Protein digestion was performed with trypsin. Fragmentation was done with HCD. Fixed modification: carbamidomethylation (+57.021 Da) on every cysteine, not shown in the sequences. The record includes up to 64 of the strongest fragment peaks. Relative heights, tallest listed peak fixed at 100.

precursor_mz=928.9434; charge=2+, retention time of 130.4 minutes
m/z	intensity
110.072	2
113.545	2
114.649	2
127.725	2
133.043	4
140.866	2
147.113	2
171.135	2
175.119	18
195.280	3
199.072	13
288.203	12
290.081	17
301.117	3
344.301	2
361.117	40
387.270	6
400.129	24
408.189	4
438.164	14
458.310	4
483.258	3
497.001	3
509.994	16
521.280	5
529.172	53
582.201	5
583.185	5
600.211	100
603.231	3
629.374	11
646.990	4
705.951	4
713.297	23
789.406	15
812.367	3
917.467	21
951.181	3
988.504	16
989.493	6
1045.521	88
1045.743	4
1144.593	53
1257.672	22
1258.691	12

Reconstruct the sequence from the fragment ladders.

Precursor m/z 928.9434, charge 2+, neutral mass 1855.872 Da.

y ladder from the C-terminus, baseline water + proton = 19.018:
y1 175.119: +156.101 = R
y2 288.203: +113.084 = L/I
y3 387.270: +99.067 = V
y4 458.310: +71.040 = A
y6 629.374: +171.064 = a gap, perhaps G + N
y7 789.406: +160.032 = C(+57.02)
y8 917.467: +128.061 = Q
y9 988.504: +71.037 = A
y10 1045.521: +57.017 = G
y11 1144.593: +99.072 = V
y12 1257.672: +113.079 = L/I
Step from the final y ion to the whole peptide (MH+): 599.21 = residues not identified by this step

From the N-terminus, the b series, with one proton (1.007) as its origin:
b ion 400.129: +399.122 = residues not identified by this step
b ion 529.172: +129.043 = E
b ion 600.211: +71.039 = A
b ion 713.297: +113.086 = L/I
b ion 812.367: +99.070 = V

Reading, N- to C-terminus: [gap 399.122]EALVGAQC[gap 171.064]AVLR (unresolved stretches are given as masses). L stands for leucine or isoleucine, which have the same mass.

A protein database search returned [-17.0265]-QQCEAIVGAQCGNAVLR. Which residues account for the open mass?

[-17.0265]-QQC[+57.0215] weighs 399.121, for the gap of 399.122.
GN weighs 171.064, for the gap of 171.064.
The peptide's calculated mass is 1855.867 Da.

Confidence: 99%
Identified fragments: 600.211 is b_5 | 1045.521 is y_10 | 1144.593 is y_11 | 529.172 is b_4 | 361.117 is internal-CEA | 400.129 is b_3 | 713.297 is b_6 | 1257.672 is y_12 | 917.467 is y_8 | 175.119 is y_1 | 290.081 is internal-CE | 988.504 is y_9 | 789.406 is y_7 | 288.203 is y_2 | 629.374 is y_6 | 387.270 is y_3 | 583.185 is b_5-NH3 | 582.201 is b_5-H2O | 133.043 is immonium C(cam) | 458.310 is y_4 | 812.367 is b_7